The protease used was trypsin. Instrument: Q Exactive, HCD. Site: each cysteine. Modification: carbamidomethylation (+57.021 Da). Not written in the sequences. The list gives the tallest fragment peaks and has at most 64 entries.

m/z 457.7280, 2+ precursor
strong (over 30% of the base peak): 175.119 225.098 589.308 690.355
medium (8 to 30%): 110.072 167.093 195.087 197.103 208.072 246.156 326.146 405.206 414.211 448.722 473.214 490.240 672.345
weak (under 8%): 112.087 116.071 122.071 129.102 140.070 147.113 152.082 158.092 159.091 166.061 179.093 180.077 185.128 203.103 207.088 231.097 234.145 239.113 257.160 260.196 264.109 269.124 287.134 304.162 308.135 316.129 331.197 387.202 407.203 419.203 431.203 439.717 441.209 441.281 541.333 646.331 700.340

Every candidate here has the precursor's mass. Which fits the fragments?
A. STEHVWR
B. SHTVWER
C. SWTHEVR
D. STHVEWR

B, that is, SHTVWER. The number of matched b and y ions is 2 for A, 8 for B, 2 for C and 5 for D.

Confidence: 99%
Ions assigned: y5 at 690.355; b2 at 225.098; y4 at 589.308; y1 at 175.119; Imm-H at 110.072; y6-H2O 2+ at 405.206; a2 at 197.103; y5-H2O at 672.345; y3 at 490.240; precursor-H2O 2+ at 448.722; y6 2+ at 414.211; y3-NH3 at 473.214; b3 at 326.146; b3-H2O at 308.135; b2-H2O at 207.088; Imm-W at 159.091; internal-WE at 316.129; y2 at 304.162; y1-NH3 at 158.092; internal-HT at 239.113; y2-NH3 at 287.134; b4-H2O at 407.203; Imm-R-NH3 at 112.087; internal-TVW at 387.202